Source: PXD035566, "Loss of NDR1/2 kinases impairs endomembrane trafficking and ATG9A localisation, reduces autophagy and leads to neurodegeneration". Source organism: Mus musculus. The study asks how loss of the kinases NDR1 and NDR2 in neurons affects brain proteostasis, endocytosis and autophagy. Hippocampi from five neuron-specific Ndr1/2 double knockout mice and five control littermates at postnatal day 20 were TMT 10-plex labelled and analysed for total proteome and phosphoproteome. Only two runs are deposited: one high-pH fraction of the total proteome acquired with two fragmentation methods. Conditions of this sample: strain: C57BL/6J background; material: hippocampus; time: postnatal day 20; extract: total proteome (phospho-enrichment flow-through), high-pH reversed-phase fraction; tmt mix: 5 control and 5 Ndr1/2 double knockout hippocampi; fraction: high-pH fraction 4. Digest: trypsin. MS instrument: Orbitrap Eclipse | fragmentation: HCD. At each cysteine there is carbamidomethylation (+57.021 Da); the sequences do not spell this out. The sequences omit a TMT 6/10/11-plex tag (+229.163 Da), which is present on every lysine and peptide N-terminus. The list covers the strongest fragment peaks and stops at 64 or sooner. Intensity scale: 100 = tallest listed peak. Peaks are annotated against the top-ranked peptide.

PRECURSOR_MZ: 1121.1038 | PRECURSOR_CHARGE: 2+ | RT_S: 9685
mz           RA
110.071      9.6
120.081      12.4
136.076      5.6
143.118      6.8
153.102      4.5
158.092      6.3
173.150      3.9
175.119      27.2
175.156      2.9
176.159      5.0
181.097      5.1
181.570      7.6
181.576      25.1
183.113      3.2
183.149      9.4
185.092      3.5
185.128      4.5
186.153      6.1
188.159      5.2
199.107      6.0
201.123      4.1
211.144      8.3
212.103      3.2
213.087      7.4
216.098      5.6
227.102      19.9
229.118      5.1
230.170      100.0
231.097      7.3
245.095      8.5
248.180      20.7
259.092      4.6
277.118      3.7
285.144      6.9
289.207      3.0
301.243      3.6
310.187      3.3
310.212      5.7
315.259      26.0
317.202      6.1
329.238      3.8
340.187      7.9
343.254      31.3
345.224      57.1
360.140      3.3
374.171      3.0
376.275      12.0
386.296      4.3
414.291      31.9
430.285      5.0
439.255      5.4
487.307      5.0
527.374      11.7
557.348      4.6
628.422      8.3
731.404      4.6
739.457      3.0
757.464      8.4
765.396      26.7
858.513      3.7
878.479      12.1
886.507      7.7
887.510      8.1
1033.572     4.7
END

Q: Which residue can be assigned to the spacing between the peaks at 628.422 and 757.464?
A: They sit 129.042 apart, and that matches glutamate (E) (residue mass 129.043).

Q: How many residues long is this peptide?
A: Residues: 18.

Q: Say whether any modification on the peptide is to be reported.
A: No.

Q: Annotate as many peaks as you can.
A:
m/z 120.08: immonium F
m/z 136.08: immonium Y
m/z 158.09: y1-NH3+
m/z 175.12: y1+
m/z 230.17: whole tag
m/z 315.26: a1+
m/z 343.25: b1+
m/z 345.22: y3+
m/z 360.14: internal TEE
m/z 386.30: a2+
m/z 414.29: b2+
m/z 527.37: b3+
m/z 628.42: b4+
m/z 731.40: y7+
m/z 739.46: b5-H2O+
m/z 757.46: b5+
m/z 858.51: a6+
m/z 886.51: b6+
m/z 887.51: b6+ isotope
m/z 1033.57: b7+

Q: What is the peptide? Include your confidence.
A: IALTEEFSQVYSLADGIR - 0.99

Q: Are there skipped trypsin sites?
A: No site was missed.

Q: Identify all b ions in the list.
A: b1, b2, b3, b4, b5, b6 and b7.

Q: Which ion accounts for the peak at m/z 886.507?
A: At m/z 886.507 the ion is b6+, which denotes the first 6 residues (IALTEE), charge 1+.

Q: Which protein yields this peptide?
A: Zinc finger ZZ-type and EF-hand domain-containing protein 1 (Zzef1, Q5SSH7), residues 1365 to 1382.